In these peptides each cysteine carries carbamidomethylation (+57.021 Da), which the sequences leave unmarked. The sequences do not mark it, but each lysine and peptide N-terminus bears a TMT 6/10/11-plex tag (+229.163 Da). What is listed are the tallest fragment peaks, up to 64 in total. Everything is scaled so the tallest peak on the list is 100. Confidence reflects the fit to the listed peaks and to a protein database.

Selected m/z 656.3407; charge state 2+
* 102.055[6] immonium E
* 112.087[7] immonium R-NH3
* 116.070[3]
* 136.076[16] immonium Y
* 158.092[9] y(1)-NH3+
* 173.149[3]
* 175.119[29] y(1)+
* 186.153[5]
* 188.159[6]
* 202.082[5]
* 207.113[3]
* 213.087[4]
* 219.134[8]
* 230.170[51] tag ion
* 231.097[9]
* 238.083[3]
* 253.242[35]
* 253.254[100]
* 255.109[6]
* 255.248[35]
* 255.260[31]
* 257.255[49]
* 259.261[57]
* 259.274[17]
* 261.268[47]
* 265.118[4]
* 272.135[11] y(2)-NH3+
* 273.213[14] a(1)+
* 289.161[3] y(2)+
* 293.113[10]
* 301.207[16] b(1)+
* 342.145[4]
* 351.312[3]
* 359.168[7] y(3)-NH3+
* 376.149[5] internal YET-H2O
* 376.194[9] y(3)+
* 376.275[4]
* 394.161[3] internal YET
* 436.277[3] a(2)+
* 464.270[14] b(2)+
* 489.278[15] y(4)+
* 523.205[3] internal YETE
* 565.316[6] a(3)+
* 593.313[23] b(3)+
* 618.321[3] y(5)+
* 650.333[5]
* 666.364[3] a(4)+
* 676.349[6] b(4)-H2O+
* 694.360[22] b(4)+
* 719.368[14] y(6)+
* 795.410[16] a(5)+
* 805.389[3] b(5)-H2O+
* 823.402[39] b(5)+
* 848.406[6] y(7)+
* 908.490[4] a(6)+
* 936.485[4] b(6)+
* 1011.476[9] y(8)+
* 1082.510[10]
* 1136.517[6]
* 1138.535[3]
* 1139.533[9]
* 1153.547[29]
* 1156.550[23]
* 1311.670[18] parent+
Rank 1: AYETEISNR (confidence 99%)
Molecular formula: C53[13C]4H91N14[15N]O20
Precursor mass error: -0.1 ppm
Intensity explained: 42%
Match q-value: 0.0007

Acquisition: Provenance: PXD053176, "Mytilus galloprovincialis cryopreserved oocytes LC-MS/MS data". The sample derives from Mytilus galloprovincialis. Conditions of this sample: material: oocytes; multiplexed conditions: seawater control, DMSO 1.5 M, ethylene glycol 1.5 M, each cryoprotectant with flash freezing or monitored slow freezing; fraction: 1. The digest was prepared with trypsin. Mass spectrometer: LTQ Orbitrap Elite.